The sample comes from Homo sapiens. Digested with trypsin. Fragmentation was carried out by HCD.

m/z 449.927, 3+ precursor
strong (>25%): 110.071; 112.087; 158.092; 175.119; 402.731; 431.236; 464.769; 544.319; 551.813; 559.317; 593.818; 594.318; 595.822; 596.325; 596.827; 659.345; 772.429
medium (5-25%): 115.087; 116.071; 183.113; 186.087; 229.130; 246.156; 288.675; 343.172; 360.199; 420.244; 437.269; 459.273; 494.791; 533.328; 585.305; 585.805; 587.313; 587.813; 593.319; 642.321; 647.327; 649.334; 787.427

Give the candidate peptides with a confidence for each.
(+304.21)-DRIDIANAR
Estimated confidence: 0.99

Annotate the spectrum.
112.087 (Imm-R-NH3), 158.092 (y1-NH3), 175.119 (y1), 186.087 (int(AN)), 229.130 (y2-NH3), 246.156 (y2), 288.675 (b2^2), 343.172 (y3-NH3), 360.199 (y3), 402.731 (b4^2), 420.244 (b1), 431.236 (y4), 459.273 (b5^2), 464.769 (y8^2), 494.791 (b6^2), 544.319 (y5), 551.813 (b7^2), 559.317 (b2-NH3), 642.321 (y6-NH3), 659.345 (y6), 772.429 (y7), 787.427 (b4-NH3)

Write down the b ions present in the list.
b1, b2, b4, b5, b6 and b7.

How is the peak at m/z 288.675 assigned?
The peak at m/z 288.675 is assigned to b2^2, which represents the first 2 residues (DR), charge 2+.